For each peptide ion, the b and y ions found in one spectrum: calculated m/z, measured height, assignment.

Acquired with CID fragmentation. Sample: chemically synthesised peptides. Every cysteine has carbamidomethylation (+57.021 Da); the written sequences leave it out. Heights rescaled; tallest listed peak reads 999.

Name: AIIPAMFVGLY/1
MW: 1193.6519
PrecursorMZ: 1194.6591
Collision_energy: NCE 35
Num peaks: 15
352.187 1 y3
395.265 2 b4
451.255 4 y4
466.302 4 b5
597.343 30 b6
598.324 14 y5
729.364 26 y6
744.411 81 b7
800.401 6 y7
843.480 278 b8
897.454 420 y8
900.501 656 b9
1010.538 86 y9
1013.585 999 b10
1123.622 1 y10

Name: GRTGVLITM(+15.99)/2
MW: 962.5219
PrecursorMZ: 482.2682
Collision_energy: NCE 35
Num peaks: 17
166.053 156 y1
214.130 19 b2
267.101 744 y2
315.178 5 b3
349.221 6 b7++
372.199 6 b4
380.185 190 y3
399.745 31 b8++
453.758 3 y8++
471.267 141 b5
493.269 107 y4
584.352 241 b6
592.337 6 y5
649.359 3 y6
697.436 999 b7
750.407 26 y7
798.483 311 b8

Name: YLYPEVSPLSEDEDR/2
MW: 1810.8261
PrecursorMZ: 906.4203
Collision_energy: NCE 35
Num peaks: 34
277.155 40 b2
290.146 7 y2
419.188 18 y3
432.191 1 y7++
440.218 76 b3
480.717 4 y8++
524.233 3 y9++
534.215 21 y4
537.271 6 b4
573.767 1 y10++
638.289 7 y11++
663.258 18 y5
666.313 22 b5
686.815 999 y12++
750.290 55 y6
765.382 188 b6
768.347 964 y13++
824.889 16 y14++
852.414 86 b7
863.374 16 y7
949.467 4 b8
960.427 330 y8
1047.459 494 y9
1062.551 23 b9
1146.527 131 y10
1149.583 9 b10
1275.570 37 y11
1278.625 18 b11
1372.623 863 y12
1393.652 11 b12
1522.695 6 b13
1535.686 55 y13
1637.722 10 b14
1648.770 1 y14

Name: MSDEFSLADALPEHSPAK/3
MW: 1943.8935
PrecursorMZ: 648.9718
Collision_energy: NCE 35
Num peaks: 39
218.150 2 y2
219.080 32 b2
270.150 1 y5++
315.203 7 y3
334.107 22 b3
383.198 41 y7++
402.235 14 y4
439.740 7 y8++
463.149 32 b4
475.259 29 y9++
532.772 13 y10++
539.294 9 y5
568.291 42 y11++
610.218 33 b5
624.833 35 y12++
668.336 101 y6
668.349 101 y13++
697.250 8 b6
741.883 313 y14++
765.389 137 y7
772.340 8 b14++
806.404 148 y15++
810.334 12 b7
815.856 5 b15++
863.918 753 y16++
864.383 753 b16++
878.473 16 y8
881.371 8 b8
899.901 10 b17++
907.434 999 y17++
949.510 13 y9
996.398 17 b9
1064.537 10 y10
1067.435 25 b10
1135.574 8 y11
1180.519 5 b11
1248.658 1 y12
1335.690 1 y13
1630.705 1 b15

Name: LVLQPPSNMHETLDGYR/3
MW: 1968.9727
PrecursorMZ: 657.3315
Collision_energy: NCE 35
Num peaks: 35
198.106 1 y3++
213.160 29 b2
312.161 2 y5++
326.244 24 b3
338.182 1 y2
395.204 12 y3
427.206 3 y7++
454.302 57 b4
495.736 3 y8++
510.231 4 y4
551.355 8 b5
559.295 3 b10++
623.315 7 y5
623.816 7 b11++
648.408 98 b6
661.793 2 y11++
710.320 24 y12++
724.362 4 y6
730.882 4 b13++
735.440 2 b7
758.846 999 y13++
788.395 7 b14++
822.875 39 y14++
849.483 1 b8
853.405 4 y7
898.438 3 b16++
928.952 3 y16++
980.523 1 b9
990.464 2 y8
1117.582 3 b10
1121.504 1 y9
1235.547 1 y10
1322.579 1 y11
1419.632 1 y12
1516.685 1 y13

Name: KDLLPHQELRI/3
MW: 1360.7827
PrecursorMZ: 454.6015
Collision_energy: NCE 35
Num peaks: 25
132.102 4 y1
201.147 50 y3++
244.129 33 b2
284.179 3 b5++
288.203 56 y2
352.708 198 b6++
357.213 20 b3
398.227 160 y6++
401.287 189 y3
446.754 444 y7++
470.297 53 b4
481.259 85 b8++
503.296 198 y8++
530.330 250 y4
537.801 10 b9++
559.838 432 y9++
567.350 88 b5
617.351 999 y10++
658.388 504 y5
704.409 123 b6
795.447 35 y6
832.468 3 b7
892.500 212 y7
961.510 1 b8
1005.584 7 y8

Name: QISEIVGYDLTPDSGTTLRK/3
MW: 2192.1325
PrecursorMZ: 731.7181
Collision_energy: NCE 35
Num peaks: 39
242.150 15 b2
259.176 1 y4++
303.214 4 y2
329.182 2 b3
338.211 5 y6++
381.727 107 y7++
416.298 6 y3
439.241 8 y8++
458.225 11 b4
487.767 244 y9++
517.346 14 y4
538.291 77 y10++
571.309 15 b5
594.833 135 y11++
618.393 22 y5
652.346 199 y12++
670.377 20 b6
675.415 25 y6
727.398 2 b7
762.389 999 y14++
762.447 999 y7
811.923 748 y15++
868.465 292 y16++
877.474 16 y8
890.462 4 b8
932.986 72 y17++
974.527 200 y9
976.502 741 y18++
1005.489 10 b9
1033.044 15 y19++
1075.574 25 y10
1118.573 4 b10
1188.658 10 y11
1219.620 3 b11
1303.685 1 y12
1316.673 2 b12
1431.700 2 b13
1466.749 1 y13
1864.965 1 y17

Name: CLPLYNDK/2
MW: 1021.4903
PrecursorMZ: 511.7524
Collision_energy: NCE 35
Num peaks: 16
147.113 3 y1
262.140 8 y2
270.127 1 y4++
274.122 273 b2
371.175 21 b3
375.195 42 y6++
376.183 103 y3
431.737 11 y7++
484.259 196 b4
539.246 29 y4
647.322 14 b5
652.330 15 y5
749.383 999 y6
761.365 16 b6
862.467 1 y7
876.392 13 b7

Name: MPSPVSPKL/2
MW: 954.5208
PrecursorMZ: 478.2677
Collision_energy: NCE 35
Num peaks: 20
132.102 1 y1
229.101 178 b2
260.197 46 y2
272.179 9 y5++
316.133 213 b3
320.705 151 y6++
357.250 143 y3
364.221 411 y7++
412.720 999 b8++
412.747 999 y8++
413.185 999 b4
444.282 203 y4
512.254 110 b5
543.350 85 y5
599.286 130 b6
640.403 506 y6
696.339 32 b7
727.435 429 y7
824.433 698 b8
824.488 698 y8